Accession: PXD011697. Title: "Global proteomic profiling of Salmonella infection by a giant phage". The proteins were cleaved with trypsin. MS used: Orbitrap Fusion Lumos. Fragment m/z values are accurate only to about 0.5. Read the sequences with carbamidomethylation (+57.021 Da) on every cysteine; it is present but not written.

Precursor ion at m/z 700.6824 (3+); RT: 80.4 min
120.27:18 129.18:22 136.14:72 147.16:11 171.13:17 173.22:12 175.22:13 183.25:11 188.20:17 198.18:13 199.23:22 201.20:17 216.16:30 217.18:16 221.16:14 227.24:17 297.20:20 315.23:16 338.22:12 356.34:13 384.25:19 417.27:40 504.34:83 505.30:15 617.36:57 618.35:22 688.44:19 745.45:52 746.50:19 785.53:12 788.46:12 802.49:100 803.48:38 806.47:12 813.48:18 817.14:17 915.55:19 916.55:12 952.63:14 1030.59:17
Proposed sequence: NTVSLGYAYTDLGGALSGNAR
Chance of being right: 99%
Modifications: none; Error: -1.4 ppm; Explained intensity: 73%; Bonds covered: 12 of 20; Neutral mass: 2099.025 Da
Fragment assignments: 802.49 = y9 | 504.34 = y5 | 136.14 = imm(Y) | 617.36 = y6 | 745.45 = y8 | 417.27 = y4 | 803.48 = y9 isotope | 216.16 = b2 | 618.35 = y6 isotope | 297.20 = b3-18 | 746.50 = y8 isotope | 915.55 = y10 | 384.25 = b4-18 | 688.44 = y7 | 188.20 = a2 | 1030.59 = y11 | 315.23 = b3 | 505.30 = y5 isotope | 198.18 = b2-18 | 175.22 = y1 | 916.55 = y10 isotope | 806.47 = b8 | 788.46 = b8-18